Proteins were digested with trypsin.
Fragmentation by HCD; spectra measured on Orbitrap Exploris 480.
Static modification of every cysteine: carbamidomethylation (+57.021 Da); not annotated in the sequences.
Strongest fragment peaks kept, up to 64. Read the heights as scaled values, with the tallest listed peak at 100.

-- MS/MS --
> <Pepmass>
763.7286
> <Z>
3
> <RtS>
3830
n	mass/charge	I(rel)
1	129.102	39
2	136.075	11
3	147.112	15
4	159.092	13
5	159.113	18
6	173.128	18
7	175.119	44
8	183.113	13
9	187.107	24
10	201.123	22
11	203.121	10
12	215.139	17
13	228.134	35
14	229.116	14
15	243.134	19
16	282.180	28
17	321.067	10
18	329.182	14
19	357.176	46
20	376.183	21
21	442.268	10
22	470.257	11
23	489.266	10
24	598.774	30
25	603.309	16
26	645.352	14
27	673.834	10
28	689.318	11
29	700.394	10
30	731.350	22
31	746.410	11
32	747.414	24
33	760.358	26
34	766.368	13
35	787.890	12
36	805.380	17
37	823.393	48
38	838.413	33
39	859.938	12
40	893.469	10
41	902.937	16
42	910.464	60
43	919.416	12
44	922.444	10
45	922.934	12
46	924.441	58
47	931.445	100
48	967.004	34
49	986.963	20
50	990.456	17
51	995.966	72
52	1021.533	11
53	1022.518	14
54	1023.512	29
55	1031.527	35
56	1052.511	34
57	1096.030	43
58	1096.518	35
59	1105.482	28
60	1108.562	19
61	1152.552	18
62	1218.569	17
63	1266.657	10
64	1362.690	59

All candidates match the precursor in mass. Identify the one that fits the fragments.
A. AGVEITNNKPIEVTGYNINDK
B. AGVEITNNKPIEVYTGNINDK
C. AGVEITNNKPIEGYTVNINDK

A fits best.

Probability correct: 0.99
Identified fragments: 910.464 is y16++ | 1362.690 is y12 | 924.441 is y8 | 823.393 is y7 | 357.176 is b4 | 129.102 is y1-H2O | 1031.527 is y18++ | 228.134 is b3 | 967.004 is y17++ | 1023.512 is y9 | 376.183 is y3 | 1152.552 is y10 | 805.380 is y7-H2O | 603.309 is y5 | 147.112 is y1 | 1022.518 is y18-H2O++ | 329.182 is a4 | 766.368 is y6 | 859.938 is y15++ | 470.257 is b5 | 136.075 is imm(Y) | 1266.657 is b12 | 442.268 is a5 | 489.266 is y4
Probably mixed in: VSLEGETIDKIDANCGYIHR (3+), giving 175.119 is y1 | 187.107 is b2 | 919.416 is y7 | 990.456 is y8 | 1105.482 is y9 | 1218.569 is y10